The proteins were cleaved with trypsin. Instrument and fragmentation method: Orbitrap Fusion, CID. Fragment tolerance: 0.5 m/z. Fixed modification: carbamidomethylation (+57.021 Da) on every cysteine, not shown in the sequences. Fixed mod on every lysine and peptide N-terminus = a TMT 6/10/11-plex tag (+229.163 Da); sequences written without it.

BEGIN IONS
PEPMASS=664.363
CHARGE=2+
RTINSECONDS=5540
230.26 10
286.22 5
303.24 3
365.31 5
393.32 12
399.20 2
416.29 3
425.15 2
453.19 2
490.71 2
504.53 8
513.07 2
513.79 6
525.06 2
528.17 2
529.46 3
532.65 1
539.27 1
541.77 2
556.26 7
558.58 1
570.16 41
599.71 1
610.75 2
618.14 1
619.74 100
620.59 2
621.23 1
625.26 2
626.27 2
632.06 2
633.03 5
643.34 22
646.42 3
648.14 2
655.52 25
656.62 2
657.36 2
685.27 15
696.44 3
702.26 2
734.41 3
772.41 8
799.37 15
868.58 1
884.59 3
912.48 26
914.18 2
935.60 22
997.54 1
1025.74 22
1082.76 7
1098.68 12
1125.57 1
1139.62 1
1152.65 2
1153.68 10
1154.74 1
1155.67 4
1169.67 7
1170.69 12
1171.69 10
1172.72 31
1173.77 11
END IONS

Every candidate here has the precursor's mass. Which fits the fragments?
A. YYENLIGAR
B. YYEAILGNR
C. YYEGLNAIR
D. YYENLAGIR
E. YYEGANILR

YYENLIGAR, candidate A. Matched b and y ions per candidate: 14 for A, 9 for B, 7 for C, 11 for D and 7 for E.

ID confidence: very high, 99%
Labelled peaks: 303.24 (y_3), 416.29 (y_4), 529.46 (y_5), 643.34 (y_6), 772.41 (y_7), 935.60 (y_8), 393.32 (b_1), 556.26 (b_2), 685.27 (b_3), 799.37 (b_4), 912.48 (b_5), 1025.74 (b_6), 1082.76 (b_7), 1153.68 (b_8), 286.22 (y_3-NH3), 626.27 (y_6-NH3), 365.31 (a_1), 884.59 (a_5), 655.52 (prec-H2O^2), 1154.74 (b_8 isotope)